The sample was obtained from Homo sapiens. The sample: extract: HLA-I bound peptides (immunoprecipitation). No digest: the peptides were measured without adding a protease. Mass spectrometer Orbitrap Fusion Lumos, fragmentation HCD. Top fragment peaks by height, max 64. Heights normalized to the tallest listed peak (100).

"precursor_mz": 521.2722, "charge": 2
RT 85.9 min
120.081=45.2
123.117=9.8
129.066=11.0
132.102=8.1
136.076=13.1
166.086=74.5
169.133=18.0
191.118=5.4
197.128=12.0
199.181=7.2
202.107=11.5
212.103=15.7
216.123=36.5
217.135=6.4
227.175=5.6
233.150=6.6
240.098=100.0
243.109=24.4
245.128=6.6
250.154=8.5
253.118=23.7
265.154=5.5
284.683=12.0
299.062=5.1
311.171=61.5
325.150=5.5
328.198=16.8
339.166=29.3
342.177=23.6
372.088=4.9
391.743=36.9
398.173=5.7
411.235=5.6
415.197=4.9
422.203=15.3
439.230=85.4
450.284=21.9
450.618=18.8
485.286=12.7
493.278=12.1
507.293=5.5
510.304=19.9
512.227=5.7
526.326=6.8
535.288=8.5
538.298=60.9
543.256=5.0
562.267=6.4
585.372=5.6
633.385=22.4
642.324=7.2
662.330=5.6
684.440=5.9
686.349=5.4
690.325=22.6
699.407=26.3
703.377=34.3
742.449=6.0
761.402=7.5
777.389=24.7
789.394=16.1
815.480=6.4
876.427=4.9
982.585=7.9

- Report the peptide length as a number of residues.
  The peptide has 9 residues.

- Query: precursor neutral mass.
  1040.530 Da; that is (m/z − 1.00728) times 2.

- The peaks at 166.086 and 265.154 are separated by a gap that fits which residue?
  The separation is 99.068, consistent with valine (V) at residue mass 99.068.

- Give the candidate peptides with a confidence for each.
  (-17.03)-QQVPVNQVF [99%]

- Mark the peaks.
  166.086  y1
265.154  y2
703.377  y6
240.098  b2
339.166  b3
535.288  b5
777.389  b7
686.349  y6-NH3
212.103  a2
311.171  a3
507.293  a5
342.177  int VNQ
439.230  int PVNQ
538.298  int PVNQV
120.081  immonium F

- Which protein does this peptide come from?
  Large ribosomal subunit protein uL3 (RPL3, P39023), residues 203 to 211.

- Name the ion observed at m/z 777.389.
  The ion b7 gives the peak at m/z 777.389; it corresponds to the first 7 residues (QQVPVNQ), charge 1+.

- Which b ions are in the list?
  b2, b3, b5 and b7.

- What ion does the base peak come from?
  m/z 240.098 corresponds to b2, i.e. the first 2 residues (QQ), charge 1+.